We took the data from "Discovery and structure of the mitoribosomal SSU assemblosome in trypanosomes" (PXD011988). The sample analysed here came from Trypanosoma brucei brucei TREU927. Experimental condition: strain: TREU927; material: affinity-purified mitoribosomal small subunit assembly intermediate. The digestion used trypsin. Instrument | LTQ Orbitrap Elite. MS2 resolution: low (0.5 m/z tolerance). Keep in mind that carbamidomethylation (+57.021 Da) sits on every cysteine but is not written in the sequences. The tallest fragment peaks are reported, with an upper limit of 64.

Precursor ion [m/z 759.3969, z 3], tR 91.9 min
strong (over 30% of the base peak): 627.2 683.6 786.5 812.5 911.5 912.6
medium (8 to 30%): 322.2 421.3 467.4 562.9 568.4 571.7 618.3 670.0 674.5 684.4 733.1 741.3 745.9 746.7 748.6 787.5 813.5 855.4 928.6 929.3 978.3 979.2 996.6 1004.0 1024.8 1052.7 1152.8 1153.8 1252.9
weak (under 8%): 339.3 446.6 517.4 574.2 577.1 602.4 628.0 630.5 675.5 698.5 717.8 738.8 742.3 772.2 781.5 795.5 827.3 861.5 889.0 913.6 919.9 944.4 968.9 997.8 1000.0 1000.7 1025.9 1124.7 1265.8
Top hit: N[+0.9840]TIHYGVPIQQIVDEFVFR [very likely]
Elemental formula: C106H158N26O30 | Theoretical neutral mass: 2275.1637 Da | Bond coverage: 11 of 18 | Source protein: Uncharacterized protein (30M24.380, Q586P5) | Location: 467-485 | Observed mass: 2275.169 Da
Interpreted peaks: 322.2: y2, 421.3: y3, 568.4: y4, 812.5: y6, 911.5: y7, 1152.8: y9, 577.1: y9++, 745.9: y12++, 467.4: b4, 630.5: b5, 786.5: b7, 996.6: b9, 1124.7: b10, 562.9: b10++, 627.2: b11++, 683.6: b12++, 733.1: b13++, 928.6: b16++, 978.3: b17++, 674.5: b12-H2O++, 781.5: b14-H2O++, 602.4: a5, 787.5: b7 isotope, 813.5: y6 isotope, 912.6: y7 isotope, 997.8: b9 isotope, 1153.8: y9 isotope